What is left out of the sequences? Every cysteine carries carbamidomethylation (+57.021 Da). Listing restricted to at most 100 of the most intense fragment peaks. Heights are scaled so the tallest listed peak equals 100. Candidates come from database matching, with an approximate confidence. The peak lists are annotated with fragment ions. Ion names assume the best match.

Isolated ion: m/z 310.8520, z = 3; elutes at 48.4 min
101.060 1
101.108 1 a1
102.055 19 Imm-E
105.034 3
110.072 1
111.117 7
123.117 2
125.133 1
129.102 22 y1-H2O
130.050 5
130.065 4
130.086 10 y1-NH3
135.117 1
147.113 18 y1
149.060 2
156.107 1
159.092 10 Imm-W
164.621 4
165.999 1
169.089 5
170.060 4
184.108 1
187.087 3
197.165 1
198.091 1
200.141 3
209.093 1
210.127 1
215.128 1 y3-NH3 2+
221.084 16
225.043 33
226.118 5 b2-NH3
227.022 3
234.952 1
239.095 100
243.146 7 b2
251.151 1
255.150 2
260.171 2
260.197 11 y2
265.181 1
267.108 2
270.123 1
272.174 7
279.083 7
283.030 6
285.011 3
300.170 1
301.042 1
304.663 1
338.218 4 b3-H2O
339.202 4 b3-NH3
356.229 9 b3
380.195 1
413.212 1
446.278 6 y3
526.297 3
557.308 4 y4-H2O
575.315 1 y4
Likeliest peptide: KNIEWLK
Estimated confidence: 98%
Molecular formula: C44H71N11O11
Theoretical neutral mass: 929.5335 Da
Precursor error: +0.8 ppm
Explained intensity: 35%
From protein: Secretogranin-3 (Scg3, P47867)
Protein's organism: Mus musculus
Order taken from the database: K1-N2

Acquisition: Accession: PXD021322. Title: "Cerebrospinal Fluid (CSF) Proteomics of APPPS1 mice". Species: Mus musculus. The study explores proteome changes in the cerebrospinal fluid of APPPS1 transgenic mice, a model of β-amyloidosis, across age and disease. The aim is to relate cerebrospinal fluid protein changes to disease-state microglia signatures. Recorded for this sample: material: cerebrospinal fluid; time: adult. Proteins were cut into peptides with trypsin. Run on Q Exactive, fragmented with HCD.